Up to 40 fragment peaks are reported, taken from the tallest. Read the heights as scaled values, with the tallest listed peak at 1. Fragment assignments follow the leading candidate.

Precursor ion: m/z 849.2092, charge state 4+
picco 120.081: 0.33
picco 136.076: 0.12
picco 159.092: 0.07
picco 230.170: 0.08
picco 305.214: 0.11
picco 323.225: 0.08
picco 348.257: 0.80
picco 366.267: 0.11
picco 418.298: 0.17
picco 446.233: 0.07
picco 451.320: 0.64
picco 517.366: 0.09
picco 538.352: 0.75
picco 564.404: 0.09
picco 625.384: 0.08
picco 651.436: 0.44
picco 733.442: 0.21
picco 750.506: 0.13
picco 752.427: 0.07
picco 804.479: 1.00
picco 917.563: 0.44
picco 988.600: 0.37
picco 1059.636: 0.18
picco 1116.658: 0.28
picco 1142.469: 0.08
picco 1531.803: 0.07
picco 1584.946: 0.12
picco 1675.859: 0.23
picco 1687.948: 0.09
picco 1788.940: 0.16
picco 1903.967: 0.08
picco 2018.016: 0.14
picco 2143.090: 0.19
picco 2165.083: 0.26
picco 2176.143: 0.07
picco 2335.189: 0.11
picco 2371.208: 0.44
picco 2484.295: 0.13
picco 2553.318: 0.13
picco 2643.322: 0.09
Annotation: -
Best hit: unassigned

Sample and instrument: This one is from Rattus norvegicus. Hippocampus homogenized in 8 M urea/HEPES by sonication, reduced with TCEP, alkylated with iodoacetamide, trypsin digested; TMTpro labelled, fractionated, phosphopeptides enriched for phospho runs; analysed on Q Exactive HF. The sample: material: hippocampus; time: aged (70 weeks old at start); tmt mix: ethanol gavage and water gavage rats; fraction: 11. Protein cleavage by trypsin. Spectra from Q Exactive HF.